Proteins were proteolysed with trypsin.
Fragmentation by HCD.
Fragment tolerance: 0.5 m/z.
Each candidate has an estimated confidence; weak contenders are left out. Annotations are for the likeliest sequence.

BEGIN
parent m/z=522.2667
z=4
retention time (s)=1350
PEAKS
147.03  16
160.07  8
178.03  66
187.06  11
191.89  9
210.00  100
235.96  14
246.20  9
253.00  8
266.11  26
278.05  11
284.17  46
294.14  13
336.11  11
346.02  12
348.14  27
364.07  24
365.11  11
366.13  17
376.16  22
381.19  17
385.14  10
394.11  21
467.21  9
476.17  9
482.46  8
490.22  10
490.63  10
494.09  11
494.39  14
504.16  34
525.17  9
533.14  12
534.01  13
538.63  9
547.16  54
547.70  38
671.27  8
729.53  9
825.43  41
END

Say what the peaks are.
147.03 [y1 +K], 825.43 [y8], 482.46 [y14+++], 385.14 [b3 +KQQ], 490.22 [b8++], 547.16 [b9++ +N]

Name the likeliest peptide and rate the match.
KQQQQSHNNPAPGPEGQLK
Conf.: 0.99

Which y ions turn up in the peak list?
y1, y8 and y14.

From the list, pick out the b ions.
b3, b8 and b9.

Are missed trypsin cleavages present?
The enzyme failed to cut after K1, giving a count of 1.